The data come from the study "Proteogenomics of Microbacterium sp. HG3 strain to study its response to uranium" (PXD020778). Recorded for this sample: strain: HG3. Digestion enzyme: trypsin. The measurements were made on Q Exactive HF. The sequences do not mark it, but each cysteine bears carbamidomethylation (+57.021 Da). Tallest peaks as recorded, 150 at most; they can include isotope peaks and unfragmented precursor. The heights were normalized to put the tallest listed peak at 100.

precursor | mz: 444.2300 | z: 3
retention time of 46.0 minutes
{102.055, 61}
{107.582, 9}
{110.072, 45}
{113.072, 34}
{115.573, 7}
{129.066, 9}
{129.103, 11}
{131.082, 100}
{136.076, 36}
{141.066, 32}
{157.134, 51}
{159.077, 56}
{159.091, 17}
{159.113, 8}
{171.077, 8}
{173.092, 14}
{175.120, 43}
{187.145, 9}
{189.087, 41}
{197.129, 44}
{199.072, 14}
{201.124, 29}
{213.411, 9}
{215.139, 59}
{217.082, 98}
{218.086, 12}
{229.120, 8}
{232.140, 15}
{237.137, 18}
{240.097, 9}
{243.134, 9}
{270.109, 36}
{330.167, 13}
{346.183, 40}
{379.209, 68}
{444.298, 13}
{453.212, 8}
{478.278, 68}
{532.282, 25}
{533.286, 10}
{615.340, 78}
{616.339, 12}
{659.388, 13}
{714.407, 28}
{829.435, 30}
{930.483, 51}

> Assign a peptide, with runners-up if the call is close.
ASEITDVHVFGR
How sure: 0.99

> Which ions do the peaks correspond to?
175.120 y1 | 232.140 y2 | 379.209 y3 | 478.278 y4 | 615.340 y5 | 714.407 y6 | 829.435 y7 | 930.483 y8 | 159.077 b2 | 141.066 b2-H2O | 270.109 b3-H2O | 131.082 a2 | 187.145 int(IT-CO) | 189.087 int(SE-CO) | 197.129 int(IT-H2O) | 199.072 int(SE-H2O) | 215.139 int(IT) | 217.082 int(SE) | 237.137 int(VH) | 243.134 int(EI) | 330.167 int(SEI) | 453.212 int(TDVH) | 102.055 Imm-E | 110.072 Imm-H | 218.086 int(SE) isotope | 616.339 y5 isotope

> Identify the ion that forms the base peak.
The m/z 131.082 peak is a2, meaning the first 2 residues (AS), charge 1+, minus CO.